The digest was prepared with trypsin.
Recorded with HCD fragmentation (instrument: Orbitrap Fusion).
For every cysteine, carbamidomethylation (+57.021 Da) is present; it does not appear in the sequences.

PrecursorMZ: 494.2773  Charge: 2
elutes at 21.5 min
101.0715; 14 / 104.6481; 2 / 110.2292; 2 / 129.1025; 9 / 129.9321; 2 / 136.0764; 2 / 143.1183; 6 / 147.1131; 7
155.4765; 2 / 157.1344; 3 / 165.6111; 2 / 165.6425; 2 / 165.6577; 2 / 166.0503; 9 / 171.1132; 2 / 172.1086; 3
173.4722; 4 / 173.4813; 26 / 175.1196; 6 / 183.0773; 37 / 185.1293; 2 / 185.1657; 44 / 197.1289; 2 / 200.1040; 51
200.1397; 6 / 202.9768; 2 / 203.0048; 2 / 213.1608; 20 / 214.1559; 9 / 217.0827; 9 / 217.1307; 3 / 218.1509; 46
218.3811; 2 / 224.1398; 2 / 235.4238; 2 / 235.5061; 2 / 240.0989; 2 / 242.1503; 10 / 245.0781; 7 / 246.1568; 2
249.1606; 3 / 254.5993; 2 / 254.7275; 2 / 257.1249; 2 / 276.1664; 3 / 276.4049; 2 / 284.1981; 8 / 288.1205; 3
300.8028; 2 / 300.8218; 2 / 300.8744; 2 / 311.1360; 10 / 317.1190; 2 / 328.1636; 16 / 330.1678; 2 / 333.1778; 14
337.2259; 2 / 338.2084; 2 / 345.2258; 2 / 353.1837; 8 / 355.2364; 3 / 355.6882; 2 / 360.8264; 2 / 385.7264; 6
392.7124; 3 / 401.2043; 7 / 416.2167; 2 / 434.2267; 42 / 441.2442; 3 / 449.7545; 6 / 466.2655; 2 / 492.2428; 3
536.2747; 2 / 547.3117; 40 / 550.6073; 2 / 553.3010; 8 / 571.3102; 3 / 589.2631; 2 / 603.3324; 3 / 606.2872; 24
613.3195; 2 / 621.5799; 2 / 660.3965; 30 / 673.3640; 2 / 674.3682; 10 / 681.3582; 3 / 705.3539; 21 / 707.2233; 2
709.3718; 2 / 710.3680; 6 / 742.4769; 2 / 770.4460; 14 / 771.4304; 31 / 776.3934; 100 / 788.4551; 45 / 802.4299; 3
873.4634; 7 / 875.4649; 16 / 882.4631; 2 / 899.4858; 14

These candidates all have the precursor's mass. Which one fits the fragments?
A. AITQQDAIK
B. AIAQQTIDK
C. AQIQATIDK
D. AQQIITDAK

Option D: AQQIITDAK. Matches (b and y ions) = 2 for A, 3 for B, 6 for C and 10 for D.

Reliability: 0.99
Ions assigned: y1 = 147.1131, y2 = 218.1509, y3 = 333.1778, y4 = 434.2267, y5 = 547.3117, y6 = 660.3965, y7 = 788.4551, b2 = 200.1040, b3 = 328.1636, b4 = 441.2442, y1-H2O = 129.1025, y2-H2O = 200.1397, y4-H2O = 416.2167, y7-H2O = 770.4460, y7-NH3 = 771.4304, y7-H2O 2+ = 385.7264, y8-NH3 = 899.4858, y8-H2O 2+ = 449.7545, b2-NH3 = 183.0773, b3-NH3 = 311.1360, a2 = 172.1086, internal QI-CO = 214.1559, internal TD = 217.0827, internal QI = 242.1503, internal QQ = 257.1249, internal TDA = 288.1205, internal ITD = 330.1678, internal QII = 355.2364, internal ITDA = 401.2043, immonium Q = 101.0715